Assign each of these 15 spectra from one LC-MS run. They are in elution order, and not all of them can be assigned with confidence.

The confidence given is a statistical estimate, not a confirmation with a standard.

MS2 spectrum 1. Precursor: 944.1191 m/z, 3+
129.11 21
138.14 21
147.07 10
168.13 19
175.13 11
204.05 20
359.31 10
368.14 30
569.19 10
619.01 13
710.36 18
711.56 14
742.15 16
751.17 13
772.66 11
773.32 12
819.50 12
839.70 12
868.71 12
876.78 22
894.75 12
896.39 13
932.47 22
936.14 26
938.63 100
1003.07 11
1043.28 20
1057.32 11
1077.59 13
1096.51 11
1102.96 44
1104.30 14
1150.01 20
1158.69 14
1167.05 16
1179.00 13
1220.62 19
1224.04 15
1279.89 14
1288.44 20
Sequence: QQQLEAENHEQYIAADHDLHIATR
Posterior probability: 90%
Formula: C120H184N38O42
Theoretical neutral mass: 2829.3430 Da
Matched intensity: 20%
Bond coverage: 6 of 23
What each peak is: 175.13 y1 | 368.14 b3-NH3 | 710.36 y6 | 1077.59 y9 | 1102.96 y19++ | 1167.05 y20++ | 1224.04 y21++

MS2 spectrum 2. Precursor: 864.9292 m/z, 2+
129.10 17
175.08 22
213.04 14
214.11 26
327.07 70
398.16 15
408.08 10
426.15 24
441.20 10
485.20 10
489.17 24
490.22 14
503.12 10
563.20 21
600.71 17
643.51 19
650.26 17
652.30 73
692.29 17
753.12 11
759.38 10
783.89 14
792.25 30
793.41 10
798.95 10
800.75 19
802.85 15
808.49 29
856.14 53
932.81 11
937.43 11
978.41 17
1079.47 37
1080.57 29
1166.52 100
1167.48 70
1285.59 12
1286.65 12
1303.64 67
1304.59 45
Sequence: (ac)-AVNVHSTSVTSDNLSR
Posterior probability: 99%
Formula: C70H117N23O28
Theoretical neutral mass: 1727.8438 Da
Matched intensity: 77%
Bond coverage: 10 of 15
What each peak is: 175.08 y1 | 213.04 b2 | 327.07 b3 | 398.16 a4 | 408.08 b4-H2O | 426.15 b4 | 489.17 y4 | 563.20 b5 | 650.26 b6 | 652.30 y12++ | 792.25 y7 | 793.41 y7 13C | 808.49 y15++ | 856.14 p-H2O++ | 937.43 b9 | 978.41 y9 | 1079.47 y10 | 1080.57 y10 13C | 1166.52 y11 | 1167.48 y11 13C | 1285.59 y12-H2O | 1303.64 y12 | 1304.59 y12 13C

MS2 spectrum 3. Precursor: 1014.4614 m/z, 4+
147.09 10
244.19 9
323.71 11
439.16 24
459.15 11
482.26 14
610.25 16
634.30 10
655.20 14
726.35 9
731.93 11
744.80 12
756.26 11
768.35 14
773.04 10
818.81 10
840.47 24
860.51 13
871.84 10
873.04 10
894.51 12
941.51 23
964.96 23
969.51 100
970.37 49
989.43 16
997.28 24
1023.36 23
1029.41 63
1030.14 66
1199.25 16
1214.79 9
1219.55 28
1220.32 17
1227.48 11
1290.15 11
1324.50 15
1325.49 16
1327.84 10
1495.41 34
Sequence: RLVLEDNEPPEDGDEEQQQNGEDKAPTSNADSELSAK
Posterior probability: 90%
Formula: C164H260N48O72
Theoretical neutral mass: 4053.8159 Da
Matched intensity: 56%
Bond coverage: 11 of 36
What each peak is: 147.09 y1 | 482.26 b4 | 610.25 y12++ | 634.30 y6 | 726.35 b6 | 840.47 b7 | 860.51 y17++ | 941.51 a8 | 964.96 y27+++ | 969.51 b8 | 970.37 b8 13C | 997.28 y28+++ | 1029.41 y29+++ | 1219.55 y12 | 1324.50 y25++ | 1495.41 y28++

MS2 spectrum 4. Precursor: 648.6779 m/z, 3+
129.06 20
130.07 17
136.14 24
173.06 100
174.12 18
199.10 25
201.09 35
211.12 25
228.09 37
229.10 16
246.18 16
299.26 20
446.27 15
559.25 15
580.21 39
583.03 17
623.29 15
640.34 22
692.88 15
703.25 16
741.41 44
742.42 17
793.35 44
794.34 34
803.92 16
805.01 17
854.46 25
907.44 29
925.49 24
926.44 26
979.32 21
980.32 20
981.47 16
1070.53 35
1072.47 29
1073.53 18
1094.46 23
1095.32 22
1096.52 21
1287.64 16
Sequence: VQASLSANTFAITGHAEVK
Posterior probability: 99%
Formula: C85H138N24O28
Theoretical neutral mass: 1943.0112 Da
Matched intensity: 37%
Bond coverage: 10 of 18
What each peak is: 129.06 y1-H2O | 211.12 b2-NH3 | 228.09 b2 | 246.18 y2 | 299.26 b3 | 446.27 y4 | 623.29 y6-NH3 | 640.34 y6 | 741.41 y7 | 742.42 y7 13C | 854.46 y8 | 907.44 y9-H2O | 925.49 y9 | 1072.47 y10 | 1073.53 y10 13C | 1287.64 y12

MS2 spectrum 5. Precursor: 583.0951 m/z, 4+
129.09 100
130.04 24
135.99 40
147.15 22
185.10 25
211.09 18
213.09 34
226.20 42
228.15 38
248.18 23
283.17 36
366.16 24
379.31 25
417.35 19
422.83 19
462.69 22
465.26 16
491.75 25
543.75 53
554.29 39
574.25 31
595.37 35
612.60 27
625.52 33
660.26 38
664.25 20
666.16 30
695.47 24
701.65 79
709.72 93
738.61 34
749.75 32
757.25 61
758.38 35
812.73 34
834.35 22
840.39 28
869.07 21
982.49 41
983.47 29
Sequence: VQIDHISSLIKLPKPEVERK
Posterior probability: 99%
Formula: C105H181N29O30
Theoretical neutral mass: 2328.3529 Da
Matched intensity: 48%
Bond coverage: 9 of 19
What each peak is: 129.09 y1-H2O | 147.15 y1 | 211.09 b2-NH3 | 228.15 b2 | 379.31 y6++ | 491.75 y8++ | 554.29 b10++ | 612.60 y10++ | 625.52 y16+++ | 660.26 y5 | 701.65 y18+++ | 757.25 y6 | 758.38 y6 13C | 812.73 y14++ | 869.07 y15++ | 982.49 y8 | 983.47 y8 13C

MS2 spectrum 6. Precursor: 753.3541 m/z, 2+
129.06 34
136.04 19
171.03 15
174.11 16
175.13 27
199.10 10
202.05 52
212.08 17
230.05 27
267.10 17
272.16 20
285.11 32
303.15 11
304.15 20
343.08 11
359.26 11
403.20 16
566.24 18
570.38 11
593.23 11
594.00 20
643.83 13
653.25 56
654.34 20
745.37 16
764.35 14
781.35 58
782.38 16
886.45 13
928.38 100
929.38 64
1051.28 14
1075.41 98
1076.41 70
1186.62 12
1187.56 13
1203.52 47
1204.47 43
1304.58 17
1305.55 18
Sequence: NSTQFFQSYVER
Posterior probability: 99%
Formula: C67H96N18O22
Theoretical neutral mass: 1504.6947 Da
Matched intensity: 75%
Bond coverage: 10 of 11
What each peak is: 136.04 imm(Y) | 174.11 a2 | 175.13 y1 | 202.05 b2 | 285.11 b3-H2O | 303.15 b3 | 304.15 y2 | 403.20 y3 | 566.24 y4 | 593.23 y9-H2O++ | 643.83 y10-H2O++ | 653.25 y5 | 654.34 y5 13C | 764.35 y6-NH3 | 781.35 y6 | 782.38 y6 13C | 928.38 y7 | 929.38 y7 13C | 1075.41 y8 | 1076.41 y8 13C | 1203.52 y9 | 1204.47 y9 13C | 1304.58 y10

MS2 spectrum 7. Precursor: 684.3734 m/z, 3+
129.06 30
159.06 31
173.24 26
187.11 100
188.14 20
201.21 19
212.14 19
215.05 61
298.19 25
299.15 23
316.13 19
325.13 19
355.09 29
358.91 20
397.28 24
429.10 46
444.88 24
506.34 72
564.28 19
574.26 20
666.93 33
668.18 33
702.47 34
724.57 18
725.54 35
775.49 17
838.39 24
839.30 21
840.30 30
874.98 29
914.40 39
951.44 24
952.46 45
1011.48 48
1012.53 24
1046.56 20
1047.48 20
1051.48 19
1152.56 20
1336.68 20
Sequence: TLASETIPNLPPGGELASKR
Posterior probability: 90%
Formula: C89H151N25O30
Theoretical neutral mass: 2050.1059 Da
Matched intensity: 41%
Bond coverage: 7 of 19
What each peak is: 187.11 a2 | 215.05 b2 | 355.09 b4-H2O | 358.91 b7++ | 506.34 y10++ | 574.26 y5 | 668.18 y13++ | 775.49 y15++ | 840.30 y16++ | 914.40 y9 | 1011.48 y10 | 1012.53 y10 13C

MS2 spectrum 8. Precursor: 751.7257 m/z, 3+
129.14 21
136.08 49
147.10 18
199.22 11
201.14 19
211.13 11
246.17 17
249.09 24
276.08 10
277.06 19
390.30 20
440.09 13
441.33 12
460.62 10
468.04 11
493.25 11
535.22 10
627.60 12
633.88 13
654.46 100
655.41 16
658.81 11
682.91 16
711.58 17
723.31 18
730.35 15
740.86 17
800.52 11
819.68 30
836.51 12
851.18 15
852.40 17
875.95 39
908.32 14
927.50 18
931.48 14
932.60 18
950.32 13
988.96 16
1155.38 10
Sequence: YLLLLSAGDPREEVHGEAQR
Posterior probability: 90%
Formula: C98H157N29O32
Theoretical neutral mass: 2252.1549 Da
Matched intensity: 48%
Bond coverage: 5 of 19
What each peak is: 136.08 imm(Y) | 249.09 a2 | 277.06 b2 | 390.30 b3 | 627.60 b17+++ | 654.46 y11++ | 819.68 y15++ | 875.95 y16++ or b16++ | 908.32 y8-NH3 | 931.48 b17-H2O++ | 932.60 y17++ | 988.96 y18++

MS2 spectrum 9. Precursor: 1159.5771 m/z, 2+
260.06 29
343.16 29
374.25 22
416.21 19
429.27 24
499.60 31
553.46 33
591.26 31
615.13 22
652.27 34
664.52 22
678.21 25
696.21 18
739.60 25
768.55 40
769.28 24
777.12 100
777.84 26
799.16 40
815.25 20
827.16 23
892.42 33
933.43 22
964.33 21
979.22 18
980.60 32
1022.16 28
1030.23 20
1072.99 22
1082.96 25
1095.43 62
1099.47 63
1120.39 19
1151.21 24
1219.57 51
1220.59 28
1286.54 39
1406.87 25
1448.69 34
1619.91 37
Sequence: KAEEIENDGLPAEEQEYLLK
Posterior probability: 60%
What each peak is: 260.06 y2 | 1030.23 b18++ | 1095.43 y19++ | 1099.47 b10 | 1219.57 y10 | 1220.59 y10 13C

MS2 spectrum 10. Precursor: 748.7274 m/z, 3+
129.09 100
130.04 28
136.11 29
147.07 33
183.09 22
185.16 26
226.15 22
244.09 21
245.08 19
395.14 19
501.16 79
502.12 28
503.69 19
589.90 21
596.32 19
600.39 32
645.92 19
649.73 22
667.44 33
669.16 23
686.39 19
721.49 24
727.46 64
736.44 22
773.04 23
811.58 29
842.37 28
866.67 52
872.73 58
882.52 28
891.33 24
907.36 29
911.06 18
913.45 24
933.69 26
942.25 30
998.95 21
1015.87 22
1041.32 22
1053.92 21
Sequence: EDLTEVRDM(ox)LLANKVPASAR
Posterior probability: 90%
Formula: C94H162N28O33S
Theoretical neutral mass: 2243.1580 Da
Matched intensity: 25%
Bond coverage: 5 of 19
What each peak is: 501.16 y5 | 502.12 y5 13C | 600.39 y6 | 667.44 y18+++ | 669.16 b6-H2O | 842.37 y8 | 872.73 b15++ | 913.45 y9

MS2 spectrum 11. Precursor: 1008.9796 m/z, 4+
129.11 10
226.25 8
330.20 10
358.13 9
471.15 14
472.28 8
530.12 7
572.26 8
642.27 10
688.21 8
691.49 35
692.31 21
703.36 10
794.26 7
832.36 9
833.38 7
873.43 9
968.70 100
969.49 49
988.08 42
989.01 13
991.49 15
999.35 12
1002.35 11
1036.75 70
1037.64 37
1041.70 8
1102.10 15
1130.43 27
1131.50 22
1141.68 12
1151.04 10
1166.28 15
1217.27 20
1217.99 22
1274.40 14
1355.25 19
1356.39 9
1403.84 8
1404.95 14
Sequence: (ac)-SETEKIEEAAPPYLCEEPPEGAVKDHPQQQPGMISR
Posterior probability: 90%
Formula: C173H270N46O61S2
Theoretical neutral mass: 4031.8881 Da
Matched intensity: 54%
Bond coverage: 9 of 35
What each peak is: 358.13 y3-NH3 | 471.15 b4-H2O | 530.12 b9++ | 642.27 y6-H2O | 691.49 y19+++ | 968.70 y26+++ | 988.08 y18++ | 1036.75 y19++ | 1102.10 y30+++ | 1130.43 b10 | 1131.50 b10 13C | 1141.68 y10 | 1217.27 y22++ | 1355.25 y24++ | 1403.84 y25++

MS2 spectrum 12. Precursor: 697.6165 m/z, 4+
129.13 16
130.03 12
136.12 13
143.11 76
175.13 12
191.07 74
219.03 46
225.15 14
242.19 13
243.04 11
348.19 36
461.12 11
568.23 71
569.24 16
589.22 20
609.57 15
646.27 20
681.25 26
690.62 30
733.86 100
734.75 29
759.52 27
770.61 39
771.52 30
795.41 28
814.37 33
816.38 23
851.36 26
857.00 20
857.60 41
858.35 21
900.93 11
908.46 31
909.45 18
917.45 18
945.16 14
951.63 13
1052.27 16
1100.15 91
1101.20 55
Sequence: SMELQPSILREISEEHNLLPQPAR
Posterior probability: 90%
Formula: C120H199N35O39S
Theoretical neutral mass: 2786.4385 Da
Matched intensity: 52%
Bond coverage: 10 of 23
What each peak is: 175.13 y1 | 191.07 a2 | 219.03 b2 | 348.19 b3 | 461.12 b4 | 568.23 y5 | 569.24 y5 13C | 589.22 b5 | 681.25 y6 | 733.86 y19+++ or b13-H2O++ | 814.37 y21+++ | 858.35 a8 | 900.93 y23+++ | 908.46 y8 | 909.45 y8 13C | 951.63 y16++ | 1100.15 y19++

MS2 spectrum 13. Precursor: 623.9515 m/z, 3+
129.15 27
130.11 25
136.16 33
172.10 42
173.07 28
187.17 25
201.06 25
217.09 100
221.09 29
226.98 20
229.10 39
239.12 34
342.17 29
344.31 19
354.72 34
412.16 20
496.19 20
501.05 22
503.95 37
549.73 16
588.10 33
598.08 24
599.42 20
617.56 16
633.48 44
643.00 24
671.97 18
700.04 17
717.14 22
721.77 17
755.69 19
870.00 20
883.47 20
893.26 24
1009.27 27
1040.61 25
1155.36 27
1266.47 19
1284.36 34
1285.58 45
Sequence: MLDLLEDFMEHEGYK
Posterior probability: 99%
Formula: C83H124N18O27S2
Theoretical neutral mass: 1868.8325 Da
Matched intensity: 35%
Bond coverage: 7 of 14
What each peak is: 129.15 y1-H2O | 136.16 imm(Y) | 217.09 a2 | 226.98 b2-H2O | 496.19 y4 | 633.48 y5 | 643.00 y10++ | 755.69 y12++ | 870.00 y14++ | 893.26 y7 | 1155.36 y9 | 1284.36 y10

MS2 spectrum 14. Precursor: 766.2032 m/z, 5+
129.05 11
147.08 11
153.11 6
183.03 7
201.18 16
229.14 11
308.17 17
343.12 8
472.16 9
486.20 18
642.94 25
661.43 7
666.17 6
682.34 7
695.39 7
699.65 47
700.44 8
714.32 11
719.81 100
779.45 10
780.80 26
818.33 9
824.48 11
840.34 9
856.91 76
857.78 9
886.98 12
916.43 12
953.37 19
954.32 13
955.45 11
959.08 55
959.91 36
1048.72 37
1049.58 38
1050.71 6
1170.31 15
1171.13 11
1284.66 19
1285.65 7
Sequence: ASPSSVDPVIPPIPMNEPPPGFRDILLREGPEGFAK
Posterior probability: 90%
Formula: C174H272N44O51S
Theoretical neutral mass: 3825.9764 Da
Matched intensity: 47%
Bond coverage: 9 of 35
What each peak is: 129.05 y1-H2O or b3++ | 147.08 y1 | 183.03 y3++ | 201.18 y2-NH3 | 343.12 b4 | 699.65 y19+++ | 780.80 y21+++ | 824.48 y22+++ | 840.34 b9 | 856.91 y23+++ | 953.37 b10 | 954.32 b10 13C | 959.08 y26+++ | 1048.72 y19++ | 1170.31 y21++

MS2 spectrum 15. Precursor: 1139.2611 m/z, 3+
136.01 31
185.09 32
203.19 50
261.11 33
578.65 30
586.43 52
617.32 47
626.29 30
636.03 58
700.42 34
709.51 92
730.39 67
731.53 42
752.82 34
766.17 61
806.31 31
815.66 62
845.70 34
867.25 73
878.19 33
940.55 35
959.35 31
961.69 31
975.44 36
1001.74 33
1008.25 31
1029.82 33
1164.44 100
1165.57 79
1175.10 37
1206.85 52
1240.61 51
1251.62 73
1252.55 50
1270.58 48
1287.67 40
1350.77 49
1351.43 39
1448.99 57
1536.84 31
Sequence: LRPLSYPQTDVFLVCFSVVSPSSFENVKEK
Posterior probability: 90%
Formula: C157H243N37O46S
Theoretical neutral mass: 3414.7534 Da
Matched intensity: 58%
Bond coverage: 13 of 29
What each peak is: 136.01 imm(Y) | 586.43 b10++ | 617.32 y5 | 626.29 y11++ | 636.03 b11++ | 709.51 b12++ | 730.39 b6 | 766.17 b13++ | 815.66 b14++ | 867.25 b15++ | 940.55 b16++ | 1164.44 y10 | 1165.57 y10 13C | 1175.10 b21++ | 1251.62 y11 | 1252.55 y11 13C | 1270.58 b11 | 1350.77 y12 | 1536.84 y14

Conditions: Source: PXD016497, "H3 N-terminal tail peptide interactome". The sample analysed here came from Xenopus laevis. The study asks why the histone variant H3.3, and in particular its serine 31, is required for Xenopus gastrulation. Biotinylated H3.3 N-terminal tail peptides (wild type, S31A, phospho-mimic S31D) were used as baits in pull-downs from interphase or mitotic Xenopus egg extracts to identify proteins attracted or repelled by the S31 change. Streptavidin beads carrying biotinylated H3.3 tail peptides incubated with interphase or mitotic egg extracts, washed, on-bead trypsin/LysC digestion, C18 StageTip desalting; RSLCnano nanoLC coupled to an Orbitrap Fusion Tribrid; Sequest HF search (Proteome Discoverer). Sample conditions: material: egg extract; extract: biotinylated H3.3 N-terminal tail peptide pull-down, streptavidin beads. Digestion was done with trypsin. The fragmentation method was HCD. Fragment tolerance: 0.5 m/z.